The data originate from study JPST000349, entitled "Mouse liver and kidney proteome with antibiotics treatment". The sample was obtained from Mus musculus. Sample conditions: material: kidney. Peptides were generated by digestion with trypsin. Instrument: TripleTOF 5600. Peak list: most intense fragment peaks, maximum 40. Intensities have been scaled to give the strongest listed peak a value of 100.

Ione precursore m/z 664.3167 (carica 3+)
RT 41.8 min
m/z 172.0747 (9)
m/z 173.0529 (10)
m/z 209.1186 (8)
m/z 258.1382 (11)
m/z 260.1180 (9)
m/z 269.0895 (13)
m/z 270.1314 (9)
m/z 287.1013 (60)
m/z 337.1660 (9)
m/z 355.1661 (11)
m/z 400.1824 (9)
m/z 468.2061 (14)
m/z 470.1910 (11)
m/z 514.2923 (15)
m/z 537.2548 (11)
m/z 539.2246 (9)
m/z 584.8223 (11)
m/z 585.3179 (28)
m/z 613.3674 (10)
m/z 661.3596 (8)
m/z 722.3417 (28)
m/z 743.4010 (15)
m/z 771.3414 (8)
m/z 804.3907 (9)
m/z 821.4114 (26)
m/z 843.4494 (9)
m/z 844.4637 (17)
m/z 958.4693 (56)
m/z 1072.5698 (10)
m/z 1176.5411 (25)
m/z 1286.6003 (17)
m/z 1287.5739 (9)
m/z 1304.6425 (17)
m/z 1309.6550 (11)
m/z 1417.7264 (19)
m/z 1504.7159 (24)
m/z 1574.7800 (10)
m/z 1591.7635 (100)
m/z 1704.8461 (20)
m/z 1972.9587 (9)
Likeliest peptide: DGNISSIQSMHVGEFNQK - 90%
Elemental formula: C83H131N25O30S | Calculated monoisotopic mass: 1989.9214 Da | Precursor error: +3.4 ppm | Bonds covered: 8 of 17 | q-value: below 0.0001 | From protein: Solute carrier family 12 member 1 (Slc12a1, P55014) | Location: 873-890 | Taxon: Mus musculus | Measured neutral mass: 1989.928 Da
Fragment matches:
m/z 172.0747 (9) [?]
m/z 173.0529 (10) [b(2)]
m/z 209.1186 (8) [?]
m/z 258.1382 (11) [?]
m/z 260.1180 (9) [?]
m/z 269.0895 (13) [b(3)-H2O]
m/z 270.1314 (9) [?]
m/z 287.1013 (60) [b(3)]
m/z 337.1660 (9) [?]
m/z 355.1661 (11) [?]
m/z 400.1824 (9) [b(4)]
m/z 468.2061 (14) [?]
m/z 470.1910 (11) [b(5)-NH3]
m/z 514.2923 (15) [?]
m/z 537.2548 (11) [?]
m/z 539.2246 (9) [?]
m/z 584.8223 (11) [?]
m/z 585.3179 (28) [?]
m/z 613.3674 (10) [?]
m/z 661.3596 (8) [?]
m/z 722.3417 (28) [y(6)]
m/z 743.4010 (15) [?]
m/z 771.3414 (8) [?]
m/z 804.3907 (9) [y(7)-NH3]
m/z 821.4114 (26) [y(7)]
m/z 843.4494 (9) [?]
m/z 844.4637 (17) [?]
m/z 958.4693 (56) [y(8)]
m/z 1072.5698 (10) [?]
m/z 1176.5411 (25) [y(10)]
m/z 1286.6003 (17) [y(11)-H2O]
m/z 1287.5739 (9) [y(11)-NH3]
m/z 1304.6425 (17) [?]
m/z 1309.6550 (11) [?]
m/z 1417.7264 (19) [?]
m/z 1504.7159 (24) [y(13)]
m/z 1574.7800 (10) [?]
m/z 1591.7635 (100) [y(14)]
m/z 1704.8461 (20) [y(15)]
m/z 1972.9587 (9) [?]